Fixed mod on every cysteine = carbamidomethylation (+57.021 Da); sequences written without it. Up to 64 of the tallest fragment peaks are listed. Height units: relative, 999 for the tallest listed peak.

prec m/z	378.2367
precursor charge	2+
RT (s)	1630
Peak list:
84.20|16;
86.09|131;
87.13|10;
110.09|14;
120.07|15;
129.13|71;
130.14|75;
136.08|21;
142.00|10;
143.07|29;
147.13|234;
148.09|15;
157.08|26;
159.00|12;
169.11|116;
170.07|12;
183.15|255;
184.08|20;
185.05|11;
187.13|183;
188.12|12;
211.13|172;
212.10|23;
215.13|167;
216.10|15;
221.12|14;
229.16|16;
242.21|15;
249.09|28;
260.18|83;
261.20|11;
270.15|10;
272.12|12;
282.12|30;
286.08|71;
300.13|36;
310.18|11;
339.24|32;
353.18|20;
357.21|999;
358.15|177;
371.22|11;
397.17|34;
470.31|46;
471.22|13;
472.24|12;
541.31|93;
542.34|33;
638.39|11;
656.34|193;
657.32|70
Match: VDAIPIK
Match confidence: near certain
Other possibilities: none
Calculated mass: 754.4589 Da | Precursor error: -0.1 ppm | Matched intensity: 71% | Bond coverage: 6 of 6 | Protein: Nebulin (NEB, P20929)
Peaks accounted for: immonium L/I (86.09), y_1-H2O (129.13), y_1-NH3 (130.14), y_1 (147.13), a_2 (187.13), b_2 (215.13), y_2 (260.18), b_3 (286.08), y_3-H2O (339.24), y_3 (357.21), y_3 isotope (358.15), y_4 (470.31), y_4 isotope (471.22), y_5 (541.31), y_5 isotope (542.34), y_6 (656.34), y_6 isotope (657.32)

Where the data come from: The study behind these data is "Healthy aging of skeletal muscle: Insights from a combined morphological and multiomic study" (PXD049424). The sample was obtained from Homo sapiens. The sample: material: skeletal muscle biopsy; clinical group: healthy (no neuromuscular disorder); extract: whole tissue protein lysate, tryptic digest. Peptides were produced with trypsin as the protease. Fragmentation: HCD; instrument: Orbitrap Fusion Lumos. The fragment scans are low resolution (about ±0.5 m/z).